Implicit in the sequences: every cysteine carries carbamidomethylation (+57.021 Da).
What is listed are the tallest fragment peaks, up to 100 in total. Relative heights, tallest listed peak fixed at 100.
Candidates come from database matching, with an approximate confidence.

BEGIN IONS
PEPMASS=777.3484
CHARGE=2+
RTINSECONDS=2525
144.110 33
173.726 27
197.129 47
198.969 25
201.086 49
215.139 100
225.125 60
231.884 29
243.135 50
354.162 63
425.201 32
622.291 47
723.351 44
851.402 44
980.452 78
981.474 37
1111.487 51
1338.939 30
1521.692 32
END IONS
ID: ELEAMEQTGGFEGR, fairly confident, 90%
Mods: none
Calculated mass: 1552.6828 Da
Intensity explained: 70%
Bonds covered: 6 of 13
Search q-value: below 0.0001
From protein: Small ribosomal subunit protein uS2 (rpsB, P9WH39)
Protein positions: 116-129
Taxon: Mycobacterium tuberculosis
Neutral mass: 1552.682 Da
Order not fixed by the main ion series: E1-L2, E3-A4, G9-R14
Ions assigned: int EA at 201.09, a2 at 215.14, b2-H2O at 225.13, b2 at 243.14, b3-H2O at 354.16, b4-H2O at 425.20, y6 at 622.29, y7 at 723.35, y8 at 851.40, y9 at 980.45, y10 at 1111.49

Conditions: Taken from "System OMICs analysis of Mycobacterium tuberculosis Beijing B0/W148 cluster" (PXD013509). The sample originates from Mycobacterium tuberculosis. Sample conditions: material: cells; medium: Middlebrook 7H9 with OADC; extract: whole-cell lysate, in-gel trypsin digest. The enzyme used for digestion was trypsin. Tandem mass spectra were obtained on Q Exactive.